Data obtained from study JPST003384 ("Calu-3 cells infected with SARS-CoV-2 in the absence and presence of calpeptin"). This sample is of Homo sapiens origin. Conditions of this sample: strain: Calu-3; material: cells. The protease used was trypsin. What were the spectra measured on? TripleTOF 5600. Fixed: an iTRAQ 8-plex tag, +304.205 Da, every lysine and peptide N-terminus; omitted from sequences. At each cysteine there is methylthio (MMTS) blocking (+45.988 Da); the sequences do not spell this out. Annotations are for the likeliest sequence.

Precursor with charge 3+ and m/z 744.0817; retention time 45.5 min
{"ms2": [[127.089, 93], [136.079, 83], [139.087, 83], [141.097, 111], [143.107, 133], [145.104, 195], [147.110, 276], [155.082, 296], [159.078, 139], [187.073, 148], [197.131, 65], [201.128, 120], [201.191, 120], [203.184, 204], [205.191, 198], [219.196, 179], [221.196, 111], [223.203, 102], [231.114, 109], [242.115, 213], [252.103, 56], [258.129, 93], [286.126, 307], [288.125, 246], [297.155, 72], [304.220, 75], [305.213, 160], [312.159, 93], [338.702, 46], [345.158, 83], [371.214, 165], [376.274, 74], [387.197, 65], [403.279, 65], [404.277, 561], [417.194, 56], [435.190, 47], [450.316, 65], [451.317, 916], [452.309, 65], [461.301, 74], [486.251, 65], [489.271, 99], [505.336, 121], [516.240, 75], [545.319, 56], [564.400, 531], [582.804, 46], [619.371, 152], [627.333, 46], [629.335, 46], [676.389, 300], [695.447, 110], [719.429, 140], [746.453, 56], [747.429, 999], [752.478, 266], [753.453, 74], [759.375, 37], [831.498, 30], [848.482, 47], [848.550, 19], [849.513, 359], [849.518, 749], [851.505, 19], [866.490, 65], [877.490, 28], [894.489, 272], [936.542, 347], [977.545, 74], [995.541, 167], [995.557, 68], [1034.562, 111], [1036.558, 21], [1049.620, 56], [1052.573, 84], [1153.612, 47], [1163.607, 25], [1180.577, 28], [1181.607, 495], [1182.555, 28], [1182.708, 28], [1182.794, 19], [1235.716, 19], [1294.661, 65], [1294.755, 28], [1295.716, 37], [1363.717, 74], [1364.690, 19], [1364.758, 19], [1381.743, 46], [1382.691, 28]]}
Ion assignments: b5 = 747.429, y1 = 451.317, y5 = 849.518, b1 = 404.277, y2 = 564.400, b9 = 1181.607, y6 = 936.542, b4 = 676.389, int PG = 155.082, b6 = 894.489, y4 = 752.478, int SPG = 242.115, b7 = 995.541, cleaved tag = 305.213, b3 = 619.371, int GE = 187.073, a5 = 719.429, b2 = 505.336, b8-H2O = 1034.562, y3 = 695.447, b8 = 1052.573, b7-H2O = 977.545, b11-H2O = 1363.717, y7 = 1049.620, a9 = 1153.612, b11 = 1381.743, b9-H2O = 1163.607, y9 = 1235.716, b11-NH3 = 1364.690
Best hit: VTNGAFTGEISPGMIK
P(correct): 99%
Chemical formula: C85[13C]14H164N24[15N]2O29S | Theoretical neutral mass: 2229.2289 Da | Mass error: -2.5 ppm | Share of listed intensity explained: 57% | Bond coverage: 15 of 15 | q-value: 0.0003 | Source protein: Triosephosphate isomerase (TPI1, P60174) | Position in protein: 70-85 | Order taken from the database: none